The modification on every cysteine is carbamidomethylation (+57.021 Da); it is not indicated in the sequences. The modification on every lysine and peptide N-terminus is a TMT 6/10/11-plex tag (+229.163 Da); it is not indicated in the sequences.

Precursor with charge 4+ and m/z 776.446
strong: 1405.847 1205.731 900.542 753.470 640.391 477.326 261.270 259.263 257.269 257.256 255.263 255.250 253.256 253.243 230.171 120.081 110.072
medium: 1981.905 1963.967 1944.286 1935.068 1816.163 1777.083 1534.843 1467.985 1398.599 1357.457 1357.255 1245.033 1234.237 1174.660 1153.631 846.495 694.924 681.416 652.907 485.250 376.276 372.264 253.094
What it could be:
#1 KVGFISDVTVGEFLDHFIYTK	90%
PTMs: only the fixed ones
Intensity explained: 49%
Bond coverage: 9 of 20
Taxon: Mytilus galloprovincialis
Fragment matches:
376.276  y1
477.326  y2
640.391  y3
753.470  y4
900.542  y5
372.264  b3++
1205.731  b7
652.907  b8++
1405.847  b9
253.094  int DH
110.072  imm. H
120.081  imm. F
230.171  intact tag

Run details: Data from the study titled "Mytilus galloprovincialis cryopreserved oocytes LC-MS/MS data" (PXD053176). Material from Mytilus galloprovincialis was analysed. Experimental condition: material: oocytes; multiplexed conditions: seawater control, DMSO 1.5 M, ethylene glycol 1.5 M, each cryoprotectant with flash freezing or monitored slow freezing; fraction: 8. Proteins were subjected to digestion with trypsin. Instrument = LTQ Orbitrap Elite.